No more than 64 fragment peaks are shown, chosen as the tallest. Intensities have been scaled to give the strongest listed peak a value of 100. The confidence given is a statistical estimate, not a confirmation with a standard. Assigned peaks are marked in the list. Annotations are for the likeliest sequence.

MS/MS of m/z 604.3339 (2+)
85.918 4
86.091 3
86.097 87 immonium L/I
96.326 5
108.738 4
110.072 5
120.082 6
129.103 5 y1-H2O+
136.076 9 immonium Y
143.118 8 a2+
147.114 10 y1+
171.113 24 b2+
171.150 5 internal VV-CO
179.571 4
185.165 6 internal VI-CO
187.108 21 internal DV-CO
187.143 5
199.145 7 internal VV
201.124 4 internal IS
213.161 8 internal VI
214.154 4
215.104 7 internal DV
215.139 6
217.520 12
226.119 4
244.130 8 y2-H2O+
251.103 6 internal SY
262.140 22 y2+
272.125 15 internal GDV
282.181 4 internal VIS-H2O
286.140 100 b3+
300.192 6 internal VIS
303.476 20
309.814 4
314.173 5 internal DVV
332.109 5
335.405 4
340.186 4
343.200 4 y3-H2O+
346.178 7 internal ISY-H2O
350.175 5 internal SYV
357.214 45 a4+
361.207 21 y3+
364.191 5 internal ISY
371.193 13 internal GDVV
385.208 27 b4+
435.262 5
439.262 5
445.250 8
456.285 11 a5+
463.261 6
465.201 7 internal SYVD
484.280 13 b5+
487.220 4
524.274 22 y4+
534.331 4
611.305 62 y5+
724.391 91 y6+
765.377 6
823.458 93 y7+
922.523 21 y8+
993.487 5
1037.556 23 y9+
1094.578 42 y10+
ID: LGDVVISYVDK (confidence 0.99)
Theoretical neutral mass: 1206.6496 Da
Bond coverage: 10 of 10
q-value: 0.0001
Protein: Uncharacterized protein, isoform G (Dmel\CG12065, A0A6H2EDG9)
Residues: 496-506
Residues the ladder does not order: none

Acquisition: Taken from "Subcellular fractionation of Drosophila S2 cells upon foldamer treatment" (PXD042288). Source organism: Drosophila melanogaster. Conditions of this sample: material: cultured cells; medium: Schneider's Drosophila medium; time: 48 h. Peptides were produced with trypsin as the protease. Setup: Q Exactive HF, HCD.